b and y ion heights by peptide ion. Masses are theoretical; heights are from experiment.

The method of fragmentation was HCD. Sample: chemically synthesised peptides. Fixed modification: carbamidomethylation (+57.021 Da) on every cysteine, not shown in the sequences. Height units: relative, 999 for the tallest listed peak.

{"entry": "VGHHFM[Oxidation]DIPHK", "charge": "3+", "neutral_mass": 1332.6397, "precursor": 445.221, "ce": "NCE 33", "MZ": [147.11,157.10,191.12,284.17,289.65,294.16,363.16,381.22,420.68,431.21,452.22,477.22,494.31,520.75,578.28,589.28,594.27,609.34,617.79,756.37,903.44,953.43,1040.50], "RelativeIntensity": [372,164,45,218,50,190,46,999,320,200,91,118,164,414,78,250,72,104,697,95,158,176,95], "assignment": ["y1+","b2+","y3++","y2+","b5++","b3+","b6++","y3+","b7++","b4+","y7++","b8++","y4+","y8++","b5+","y9++","b10++","y5+","y10++","y6+","y7+","b8+","y8+"]}

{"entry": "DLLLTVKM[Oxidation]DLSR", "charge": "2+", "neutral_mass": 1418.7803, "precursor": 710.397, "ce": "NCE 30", "MZ": [175.12,229.12,262.15,342.20,375.24,383.20,432.73,455.29,483.26,490.26,539.80,556.33,596.34,637.30,652.88,655.40,765.39,864.46,930.53,965.51,1045.56,1078.59,1191.68], "RelativeIntensity": [193,905,46,999,275,22,22,150,245,82,561,146,445,241,138,20,468,479,16,782,68,365,83], "assignment": ["y1+","b2+","y2+","b3+","y3+","y6++","y7++","b4+","y8++","y4+","y9++","b5+","y10++","y5+","y11++","b6+","y6+","y7+","b8+","y8+","b9+","y9+","y10+"]}

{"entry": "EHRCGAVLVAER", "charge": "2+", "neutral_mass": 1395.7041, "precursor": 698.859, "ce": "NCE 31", "MZ": [175.12,267.11,375.20,405.69,423.21,462.23,474.27,511.76,547.28,565.81,587.35,634.34,686.42,757.46,810.37,814.48,923.45,974.51,1022.52,1093.56,1222.60], "RelativeIntensity": [206,43,30,27,26,47,17,39,25,45,27,999,17,14,22,36,27,104,35,25,89], "assignment": ["y1+","b2+","y3+","b7++","b3+","b8++","y4+","b9++","b10++","y10++","y5+","y11++","y6+","y7+","b7+","y8+","b8+","y9+","b9+","b10+","b11+"]}

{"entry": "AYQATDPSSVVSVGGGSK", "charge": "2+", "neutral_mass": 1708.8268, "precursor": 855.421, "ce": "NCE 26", "MZ": [147.11,234.14,235.11,291.17,348.19,363.17,405.21,434.20,504.28,530.79,535.25,588.30,591.31,650.28,674.34,690.38,738.37,747.33,789.45,819.90,834.36,876.48,921.39,963.51,1020.46,1060.56,1119.53,1175.59,1206.56,1276.64,1305.63,1347.68,1362.65,1475.73,1476.70], "RelativeIntensity": [4,5,100,11,24,361,209,225,43,45,108,5,183,204,5,114,185,4,43,22,14,59,11,46,26,999,42,358,9,321,24,260,4,14,4], "assignment": ["y1+","y2+","b2+","y3+","y4+","b3+","y5+","b4+","y6+","y12++","b5+","y13++","y7+","b6+","y15++","y8+","y16++","b7+","y9+","y17++","b8+","y10+","b9+","y11+","b10+","y12+","b11+","y13+","b12+","y14+","b13+","y15+","b14+","y16+","b16+"]}

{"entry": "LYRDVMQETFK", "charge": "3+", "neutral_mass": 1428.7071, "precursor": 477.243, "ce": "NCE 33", "MZ": [147.11,217.13,274.64,277.15,294.18,324.18,326.67,392.19,395.23,433.26,524.27,548.28,568.77,577.29,647.35,652.33,658.82,778.39,783.37,882.44,906.45,997.47], "RelativeIntensity": [403,45,287,14,410,40,13,13,394,39,346,798,112,211,999,482,854,358,204,31,48,30], "assignment": ["y1+","b3++","b4++","b2+","y2+","b5++","y5++","y6++","y3+","b3+","y4+","b4+","b9++","y9++","b5+","y5+","y10++","b6+","y6+","y7+","b7+","y8+"]}

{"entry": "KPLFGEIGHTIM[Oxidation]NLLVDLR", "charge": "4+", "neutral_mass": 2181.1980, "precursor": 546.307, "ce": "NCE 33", "MZ": [175.12,226.15,251.65,288.20,339.24,403.23,447.57,486.31,490.27,502.30,540.80,543.33,597.34,615.38,670.86,672.37,727.88,784.42,842.48,979.54,1080.58,1193.67], "RelativeIntensity": [96,35,35,999,37,237,44,35,40,749,176,16,221,827,475,107,909,145,43,32,15,28], "assignment": ["y1+","b2+","y4++","y2+","b3+","y3+","b12+++","b4+","b9++","y4+","b10++","b5+","b11++","y5+","b12++","b6+","b13++","b14++","b8+","b9+","b10+","b11+"]}

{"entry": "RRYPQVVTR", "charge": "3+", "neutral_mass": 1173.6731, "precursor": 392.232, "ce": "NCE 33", "MZ": [157.11,175.12,238.64,276.17,287.17,350.21,351.20,375.24,400.73,450.26,474.30,500.79,509.79,573.33,602.36,699.41,862.48], "RelativeIntensity": [186,999,61,212,51,78,111,546,212,154,456,92,195,86,123,191,59], "assignment": ["b2++","y1+","b3++","y2+","b4++","y6++","b5++","y3+","b6++","b7++","y4+","b8++","y8++","b4+","y5+","y6+","y7+"]}

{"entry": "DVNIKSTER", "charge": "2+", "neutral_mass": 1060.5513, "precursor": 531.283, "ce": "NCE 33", "MZ": [175.12,215.10,310.67,329.15,367.21,424.24,442.23,473.77,492.24,620.34,733.42,847.46], "RelativeIntensity": [231,280,110,633,138,392,64,248,629,999,389,501], "assignment": ["y1+","b2+","y5++","b3+","y6++","y7++","b4+","y8++","y4+","y5+","y6+","y7+"]}

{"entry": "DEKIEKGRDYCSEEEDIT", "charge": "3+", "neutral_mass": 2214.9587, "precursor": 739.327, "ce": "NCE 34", "MZ": [120.07,233.15,245.08,373.17,486.26,536.28,615.30,617.81,697.82,741.34,805.86,870.38,934.90,992.42,1048.96,1071.54], "RelativeIntensity": [768,160,173,175,321,30,152,53,168,147,399,547,281,999,29,56], "assignment": ["y1+","y2+","b2+","b3+","b4+","b9++","b5+","b10++","b11++","b12++","b13++","b14++","b15++","b16++","b17++","b9+"]}

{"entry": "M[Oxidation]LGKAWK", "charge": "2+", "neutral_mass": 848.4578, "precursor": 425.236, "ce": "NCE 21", "MZ": [147.11,261.13,333.19,404.23,517.28,532.32,589.35,702.43,703.36], "RelativeIntensity": [510,343,90,246,67,66,999,251,370], "assignment": ["y1+","b2+","y2+","y3+","b5+","y4+","y5+","y6+","b6+"]}

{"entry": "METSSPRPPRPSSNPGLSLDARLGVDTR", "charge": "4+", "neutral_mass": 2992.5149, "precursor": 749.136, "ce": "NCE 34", "MZ": [175.12,261.09,276.17,362.14,444.26,547.28,560.27,570.28,660.37,735.73,762.86,778.73,789.36,839.90,896.44,906.79,927.99,939.96,940.48,1054.02], "RelativeIntensity": [86,57,999,13,442,30,10,19,31,12,27,16,26,23,20,352,18,23,34,239], "assignment": ["y1+","b2+","y2+","b3+","y8++","y5+","b16+++","b10++","y6+","y21+++","b14++","b22+++","b7+","b16++","b17++","b26+++","y18++","b18++","b27+++","b20++"]}

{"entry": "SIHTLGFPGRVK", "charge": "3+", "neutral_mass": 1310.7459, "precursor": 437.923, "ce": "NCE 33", "MZ": [147.11,201.12,246.18,278.68,338.18,402.28,437.27,439.23,459.30,487.79,533.79,552.31,556.36,583.33,609.34,703.42,756.40,760.45,873.53,974.58], "RelativeIntensity": [49,18,7,592,114,14,13,103,314,12,3,25,999,6,228,17,16,76,40,25], "assignment": ["y1+","b2+","y2+","y5++","b3+","y3+","y8++","b4+","y4+","y9++","b10++","b5+","y5+","b11++","b6+","y6+","b7+","y7+","y8+","y9+"]}